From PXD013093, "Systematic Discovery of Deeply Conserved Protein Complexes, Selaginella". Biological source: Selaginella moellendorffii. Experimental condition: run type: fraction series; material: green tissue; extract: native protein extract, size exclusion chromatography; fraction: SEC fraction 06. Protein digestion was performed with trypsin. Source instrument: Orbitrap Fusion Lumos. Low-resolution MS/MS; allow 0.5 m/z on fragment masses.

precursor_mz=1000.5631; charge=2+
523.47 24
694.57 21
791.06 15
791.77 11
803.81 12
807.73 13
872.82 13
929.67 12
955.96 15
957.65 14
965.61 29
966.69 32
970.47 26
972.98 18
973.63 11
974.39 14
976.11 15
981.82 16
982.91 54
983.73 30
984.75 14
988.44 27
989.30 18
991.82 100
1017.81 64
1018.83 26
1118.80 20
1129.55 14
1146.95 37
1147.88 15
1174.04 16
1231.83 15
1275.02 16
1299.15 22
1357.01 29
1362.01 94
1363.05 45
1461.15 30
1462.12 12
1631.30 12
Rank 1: QQIGLVSQEPILFTGTIR
How sure: very strong
Other possibilities: none found
PTMs: none
Calculated monoisotopic mass: 1999.1102 Da
Precursor error: +0.7 ppm
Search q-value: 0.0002
Precursor neutral mass: 1999.112 Da
Matched peaks: b5-NH3 (523.47) | y6 (694.57) | y7 (807.73) | y16^2 (872.82) | b9-H2O (965.61) | b9-NH3 (966.69) | precursor-H2O^2 (991.82) | y9 (1017.81) | y9 iso1 (1018.83) | y10 (1146.95) | y10 iso1 (1147.88) | y11 (1275.02) | y12 (1362.01) | y12 iso1 (1363.05) | y13 (1461.15) | y13 iso1 (1462.12) | y15 (1631.30)